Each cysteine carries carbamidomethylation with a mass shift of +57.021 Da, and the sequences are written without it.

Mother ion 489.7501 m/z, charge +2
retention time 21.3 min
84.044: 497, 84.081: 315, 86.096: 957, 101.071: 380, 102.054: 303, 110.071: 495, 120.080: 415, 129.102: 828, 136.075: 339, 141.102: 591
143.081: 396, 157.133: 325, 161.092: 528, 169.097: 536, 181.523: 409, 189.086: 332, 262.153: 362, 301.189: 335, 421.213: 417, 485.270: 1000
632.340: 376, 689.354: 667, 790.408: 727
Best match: TSTGFPSGPK
Confidence: very strong, 99%
Molecular formula: C43H67N11O15
Theoretical neutral mass: 977.4818 Da
Precursor mass error: +3.9 ppm
Explained intensity: 48%
Cleavages seen: 5 of 9
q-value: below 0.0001
Source protein: AP2 domain transcription factor AP2VIII-4 (AP2VIII4, S8F1W8)
Location: 147-156
Taxon: Toxoplasma gondii
Matched peaks: 84.08 is immonium K-NH3; 120.08 is immonium F; 129.10 is y1-H2O; 161.09 is a2; 189.09 is b2; 301.19 is y3; 485.27 is y5; 632.34 is y6; 689.35 is y7; 790.41 is y8

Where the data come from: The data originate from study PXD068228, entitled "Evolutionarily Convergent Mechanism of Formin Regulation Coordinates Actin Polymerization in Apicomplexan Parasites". The biological material was derived from Toxoplasma gondii ME49. Recorded for this sample: strain: ME49; extract: in-gel tryptic digest. Digestion of the proteins employed trypsin. The measurements were made on Orbitrap Eclipse.